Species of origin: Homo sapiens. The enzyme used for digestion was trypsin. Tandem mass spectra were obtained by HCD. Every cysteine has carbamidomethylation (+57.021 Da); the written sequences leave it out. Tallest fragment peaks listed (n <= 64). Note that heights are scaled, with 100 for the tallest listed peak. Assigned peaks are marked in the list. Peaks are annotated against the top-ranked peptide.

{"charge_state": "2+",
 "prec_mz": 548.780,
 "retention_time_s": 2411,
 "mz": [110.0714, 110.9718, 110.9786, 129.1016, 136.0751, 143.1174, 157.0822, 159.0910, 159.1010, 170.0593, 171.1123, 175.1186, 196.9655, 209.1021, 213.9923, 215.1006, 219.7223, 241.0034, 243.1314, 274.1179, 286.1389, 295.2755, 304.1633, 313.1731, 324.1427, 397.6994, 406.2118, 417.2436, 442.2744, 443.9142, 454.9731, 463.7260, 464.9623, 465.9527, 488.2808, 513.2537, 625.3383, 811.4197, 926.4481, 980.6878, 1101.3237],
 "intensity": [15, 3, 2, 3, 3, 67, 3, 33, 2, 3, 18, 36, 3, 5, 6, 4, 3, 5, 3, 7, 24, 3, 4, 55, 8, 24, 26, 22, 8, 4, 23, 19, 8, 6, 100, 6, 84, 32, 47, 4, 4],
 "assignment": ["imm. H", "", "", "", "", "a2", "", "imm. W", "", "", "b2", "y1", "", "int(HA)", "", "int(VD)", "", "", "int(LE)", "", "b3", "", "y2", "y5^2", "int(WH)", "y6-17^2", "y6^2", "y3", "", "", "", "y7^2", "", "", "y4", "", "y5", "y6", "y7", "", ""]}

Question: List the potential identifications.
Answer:
  AVDWHALER: 99%